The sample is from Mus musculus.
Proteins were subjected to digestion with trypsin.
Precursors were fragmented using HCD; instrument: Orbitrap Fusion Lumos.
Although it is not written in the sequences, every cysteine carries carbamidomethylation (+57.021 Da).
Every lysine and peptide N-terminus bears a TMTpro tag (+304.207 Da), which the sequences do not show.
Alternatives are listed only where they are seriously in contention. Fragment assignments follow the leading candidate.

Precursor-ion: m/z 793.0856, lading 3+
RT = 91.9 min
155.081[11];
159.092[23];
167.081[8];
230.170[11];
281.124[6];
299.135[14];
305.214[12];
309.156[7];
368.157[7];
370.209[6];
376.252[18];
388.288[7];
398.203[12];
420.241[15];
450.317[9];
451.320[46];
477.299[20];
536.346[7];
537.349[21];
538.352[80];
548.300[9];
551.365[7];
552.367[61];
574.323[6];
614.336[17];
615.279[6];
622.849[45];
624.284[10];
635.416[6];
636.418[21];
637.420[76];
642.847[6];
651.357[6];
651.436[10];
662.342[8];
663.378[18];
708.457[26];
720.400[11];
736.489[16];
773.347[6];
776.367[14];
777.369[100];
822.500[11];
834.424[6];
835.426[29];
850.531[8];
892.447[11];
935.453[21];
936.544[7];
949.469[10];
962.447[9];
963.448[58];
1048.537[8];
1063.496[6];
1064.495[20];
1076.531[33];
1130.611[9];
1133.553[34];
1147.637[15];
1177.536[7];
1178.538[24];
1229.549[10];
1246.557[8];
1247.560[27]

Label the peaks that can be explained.
451.320 y1 +K
552.367 y2 +T
651.436 y3 +V
708.457 y4 +G
822.500 y5 +N
936.544 y6 +N
1147.637 y8 +PN
574.323 y8(2+)
622.849 y9(2+) +P
651.357 y10(2+) +G
420.241 b1 +D
548.300 b2 +Q
662.342 b3 +N
777.369 b4 +D
963.448 b5 +W
1076.531 b6 +I
1133.553 b7 +G
1130.611 y8-NH3
614.336 y9-NH3(2+)
642.847 y10-NH3(2+)
935.453 a5
1048.537 a6
155.081 GP internal
309.156 PPN internal
159.092 W immonium
305.214 intact tag

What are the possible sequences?
#1 DQNDWIGPPNNNGVTK (near certain, 99%)

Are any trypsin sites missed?
Missed sites: 0.